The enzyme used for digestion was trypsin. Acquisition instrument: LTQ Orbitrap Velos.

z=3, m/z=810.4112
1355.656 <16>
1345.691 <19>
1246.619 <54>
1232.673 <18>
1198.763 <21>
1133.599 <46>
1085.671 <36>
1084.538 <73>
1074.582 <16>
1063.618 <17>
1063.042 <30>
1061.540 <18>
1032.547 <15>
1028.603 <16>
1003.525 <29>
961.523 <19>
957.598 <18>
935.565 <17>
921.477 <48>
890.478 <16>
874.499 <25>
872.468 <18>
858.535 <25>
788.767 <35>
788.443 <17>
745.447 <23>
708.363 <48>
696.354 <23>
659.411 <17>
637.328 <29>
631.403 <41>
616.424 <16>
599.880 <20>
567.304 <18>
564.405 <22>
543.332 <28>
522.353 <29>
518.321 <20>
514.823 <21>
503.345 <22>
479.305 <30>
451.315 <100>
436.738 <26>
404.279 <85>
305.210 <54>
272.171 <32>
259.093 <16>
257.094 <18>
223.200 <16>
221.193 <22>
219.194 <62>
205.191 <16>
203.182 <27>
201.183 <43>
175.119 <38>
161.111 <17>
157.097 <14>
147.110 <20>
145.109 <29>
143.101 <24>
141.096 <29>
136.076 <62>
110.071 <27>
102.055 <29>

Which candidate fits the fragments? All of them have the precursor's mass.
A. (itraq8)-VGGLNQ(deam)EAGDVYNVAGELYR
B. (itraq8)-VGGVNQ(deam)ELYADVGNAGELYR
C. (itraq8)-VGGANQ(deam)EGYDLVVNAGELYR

A

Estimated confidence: 0.98
Fragment annotation:
ion	m/z
y1	175.119
y5	637.328
y6	708.363
y8	921.477
y9	1084.538
y12	1355.656
b1	404.279
b3	518.321
b4	631.403
b5	745.447
b6	874.499
b7	1003.525
b8	1074.582
b10	1246.619
b11	1345.691
immonium E	102.055
immonium Y	136.076
tag ion	305.210